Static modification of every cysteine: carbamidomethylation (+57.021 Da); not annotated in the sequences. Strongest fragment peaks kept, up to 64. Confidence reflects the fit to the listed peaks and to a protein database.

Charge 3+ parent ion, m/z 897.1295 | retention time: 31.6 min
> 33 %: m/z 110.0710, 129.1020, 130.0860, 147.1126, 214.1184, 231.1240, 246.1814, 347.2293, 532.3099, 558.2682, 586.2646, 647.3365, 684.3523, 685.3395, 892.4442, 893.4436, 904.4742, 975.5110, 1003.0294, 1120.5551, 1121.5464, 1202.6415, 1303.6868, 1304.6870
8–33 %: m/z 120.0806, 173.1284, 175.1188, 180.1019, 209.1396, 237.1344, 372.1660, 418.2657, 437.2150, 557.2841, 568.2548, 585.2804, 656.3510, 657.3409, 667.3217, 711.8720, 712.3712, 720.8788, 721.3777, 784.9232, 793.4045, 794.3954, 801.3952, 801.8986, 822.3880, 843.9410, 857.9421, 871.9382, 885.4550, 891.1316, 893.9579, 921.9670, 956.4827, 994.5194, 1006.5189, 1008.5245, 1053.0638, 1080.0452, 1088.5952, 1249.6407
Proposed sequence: VN(+0.98)FSHVHAIDKHTNLAGSIDNATVK
Conf.: 25%
Other contenders: none
Observed mass: 2688.367 Da
Fragment ions:
ion	m/z
Imm-H	110.0710
Imm-F	120.0806
y1-H2O	129.1020
y1-NH3	130.0860
y1	147.1126
HV-CO internal	209.1396
HV internal	237.1344
y2	246.1814
y3	347.2293
FSH internal	372.1660
y4	418.2657
HAID internal	437.2150
y5	532.3099
a5	558.2682
b5-H2O	568.2548
b5	586.2646
y6	647.3365
a6	657.3409
b6-H2O	667.3217
b6	685.3395
y14-H2O++	711.8720
y14-NH3++	712.3712
y14++	720.8788
y14++ 13C	721.3777
y15++	784.9232
a7	794.3954
b14++	801.3952
b14++ 13C	801.8986
b7	822.3880
b15++	857.9421
p-H2O+++	891.1316
y9	904.4742
b17++	921.9670
b18-H2O++	956.4827
y10	975.5110
y19-NH3++	994.5194
y19++	1003.0294
b9	1006.5189
y11	1088.5952
b10	1121.5464
y12	1202.6415
b11	1249.6407
y13	1303.6868
y13 13C	1304.6870

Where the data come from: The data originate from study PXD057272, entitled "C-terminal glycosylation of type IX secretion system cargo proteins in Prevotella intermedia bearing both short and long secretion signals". Sample source (organism): Prevotella intermedia ATCC 25611 = DSM 20706. Conditions of this sample: strain: ATCC 25611; medium: brain-heart infusion and tryptic soy broth with hemin, vitamin K and cysteine; time: 24 h growth. The digest was prepared with trypsin. The experiment used Orbitrap Fusion Lumos as its mass spectrometer.